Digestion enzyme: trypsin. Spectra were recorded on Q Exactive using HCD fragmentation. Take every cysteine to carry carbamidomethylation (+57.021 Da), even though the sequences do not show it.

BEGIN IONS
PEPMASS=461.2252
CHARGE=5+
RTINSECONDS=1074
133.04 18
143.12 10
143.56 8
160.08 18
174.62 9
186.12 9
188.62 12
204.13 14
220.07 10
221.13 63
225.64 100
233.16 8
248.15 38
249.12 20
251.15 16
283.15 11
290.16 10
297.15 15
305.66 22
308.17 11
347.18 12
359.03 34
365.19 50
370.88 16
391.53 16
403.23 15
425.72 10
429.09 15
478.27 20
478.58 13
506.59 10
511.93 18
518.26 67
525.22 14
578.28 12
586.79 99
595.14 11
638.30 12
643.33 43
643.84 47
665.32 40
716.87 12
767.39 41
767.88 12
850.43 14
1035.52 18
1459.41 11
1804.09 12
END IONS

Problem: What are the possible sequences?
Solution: GLHGICMTFLHNAGKFDAQGK
Confidence: probable, 90%

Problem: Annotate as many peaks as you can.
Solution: imm(C(cam)) at 133.04, a2 at 143.12, y2-H2O at 186.12, y2 at 204.13, int TF-CO at 221.13, int TF at 249.12, int LH at 251.15, b3-H2O at 290.16, b3 at 308.17, b4-H2O at 347.18, b4 at 365.19, y11^3 at 391.53, y4 at 403.23, y8^2 at 425.72, y14^3 at 511.93, y5 at 518.26, y11-NH3^2 at 578.28, y11^2 at 586.79, b6 at 638.30, y12^2 at 643.33, y12^2 isotope at 643.84, y6 at 665.32, y13^2 at 716.87, y14^2 at 767.39, y8 at 850.43, y10 at 1035.52

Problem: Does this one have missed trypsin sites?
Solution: Missed cleavage count: 1; located after K15.

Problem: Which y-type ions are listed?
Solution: y2, y4, y5, y6, y8, y10, y11, y12, y13 and y14.